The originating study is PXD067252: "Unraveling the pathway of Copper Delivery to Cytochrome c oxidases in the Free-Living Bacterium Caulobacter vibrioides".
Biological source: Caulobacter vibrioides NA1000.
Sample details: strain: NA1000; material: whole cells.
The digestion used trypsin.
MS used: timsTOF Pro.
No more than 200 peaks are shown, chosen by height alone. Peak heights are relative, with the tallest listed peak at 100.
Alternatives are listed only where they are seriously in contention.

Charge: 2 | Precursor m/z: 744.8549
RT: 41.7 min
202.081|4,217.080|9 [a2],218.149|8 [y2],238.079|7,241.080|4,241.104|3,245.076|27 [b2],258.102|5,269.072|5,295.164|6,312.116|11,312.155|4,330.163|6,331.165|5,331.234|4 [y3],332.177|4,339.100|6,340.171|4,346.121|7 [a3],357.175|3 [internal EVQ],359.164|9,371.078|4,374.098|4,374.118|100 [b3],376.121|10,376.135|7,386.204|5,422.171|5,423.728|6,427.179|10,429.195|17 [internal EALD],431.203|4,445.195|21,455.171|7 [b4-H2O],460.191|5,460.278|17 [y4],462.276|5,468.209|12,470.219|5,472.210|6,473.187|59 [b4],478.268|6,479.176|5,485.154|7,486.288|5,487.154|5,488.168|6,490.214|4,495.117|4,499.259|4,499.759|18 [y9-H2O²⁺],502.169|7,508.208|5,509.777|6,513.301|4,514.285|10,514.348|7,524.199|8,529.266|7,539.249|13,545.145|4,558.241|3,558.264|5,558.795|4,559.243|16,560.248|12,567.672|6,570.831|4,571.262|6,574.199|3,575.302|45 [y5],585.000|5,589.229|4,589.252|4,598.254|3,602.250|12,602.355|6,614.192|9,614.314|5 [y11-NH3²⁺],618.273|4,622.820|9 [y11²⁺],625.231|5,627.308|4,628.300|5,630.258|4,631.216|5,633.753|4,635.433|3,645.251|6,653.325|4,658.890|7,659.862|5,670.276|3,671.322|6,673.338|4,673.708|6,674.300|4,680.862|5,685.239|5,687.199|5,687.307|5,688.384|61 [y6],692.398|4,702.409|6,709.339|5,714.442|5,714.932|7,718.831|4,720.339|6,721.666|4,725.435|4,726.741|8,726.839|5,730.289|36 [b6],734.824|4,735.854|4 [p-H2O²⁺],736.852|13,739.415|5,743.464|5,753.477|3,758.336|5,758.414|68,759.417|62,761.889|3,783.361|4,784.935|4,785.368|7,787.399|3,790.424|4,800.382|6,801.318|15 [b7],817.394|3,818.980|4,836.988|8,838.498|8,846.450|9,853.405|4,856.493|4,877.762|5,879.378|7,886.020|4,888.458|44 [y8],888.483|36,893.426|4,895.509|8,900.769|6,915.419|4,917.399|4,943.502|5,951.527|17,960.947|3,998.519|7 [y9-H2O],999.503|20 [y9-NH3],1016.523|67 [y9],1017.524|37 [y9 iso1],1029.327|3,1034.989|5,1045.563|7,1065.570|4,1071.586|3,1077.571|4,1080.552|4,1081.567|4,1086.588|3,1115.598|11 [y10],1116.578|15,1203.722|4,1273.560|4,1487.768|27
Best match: DEEVQEALDELAK (99%)
Modified residues: none; Theoretical neutral mass: 1487.6991 Da; Cleavages seen: 10 of 12; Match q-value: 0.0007; Protein: Trigger factor (tig, B8GX17); Specificity: one end was not made by the enzyme; Residues whose order the peaks leave open: D1-E2, A12-K13